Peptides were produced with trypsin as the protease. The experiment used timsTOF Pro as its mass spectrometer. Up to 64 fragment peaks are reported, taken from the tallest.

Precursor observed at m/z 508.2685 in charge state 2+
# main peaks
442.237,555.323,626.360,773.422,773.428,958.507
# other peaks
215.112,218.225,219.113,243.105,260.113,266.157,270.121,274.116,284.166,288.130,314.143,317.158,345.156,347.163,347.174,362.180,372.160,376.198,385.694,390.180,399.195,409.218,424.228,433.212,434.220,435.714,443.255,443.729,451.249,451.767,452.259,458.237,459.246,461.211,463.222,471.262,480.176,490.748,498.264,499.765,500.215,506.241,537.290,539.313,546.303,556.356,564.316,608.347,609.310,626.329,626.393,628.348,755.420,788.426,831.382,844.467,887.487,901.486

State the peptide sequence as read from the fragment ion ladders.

Taking the precursor at m/z 508.2685 with its charge of 2+, we get a neutral mass of 1014.522 Da.

y-ion ladder, read starting at the C-terminus, from H2O plus a proton (19.018):
y? 442.237: +423.219 = a gap, not read here
y? 555.323: +113.086 = L/I
y? 626.360: +71.037 = A
y? 773.428: +147.068 = F
y? 844.467: +71.039 = A
y? 901.486: +57.019 = G
y? 958.507: +57.021 = G
Gap from the last y ion to MH+: 57.02 = G

b series read N-terminus first; origin at a proton (1.007):
b? 243.105: +242.098 = a gap that may be N + Q (this step gives no order)
b? 390.180: +147.075 = F
b? 461.211: +71.031 = A

Sequence with mass gaps: GGGAFAL<gap 423.219>. Leu and Ile weigh the same, so both are written L.

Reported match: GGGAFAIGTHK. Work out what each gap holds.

GTHK accounts for the 423.219 gap (calc. 423.223).
The peptide's calculated mass is 1014.525 Da.

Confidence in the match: 99%
Peak identities:
626.360	y6
773.428	y7
555.323	y5
442.237	y4
958.507	y10
424.228	y4-H2O
461.211	b6
608.347	y6-H2O
243.105	b4
844.467	y8
362.180	a5
901.486	y9
409.218	int IGTH
390.180	b5
755.420	y7-H2O
215.112	a4
219.113	int AF
451.249	y9^2
372.160	b5-H2O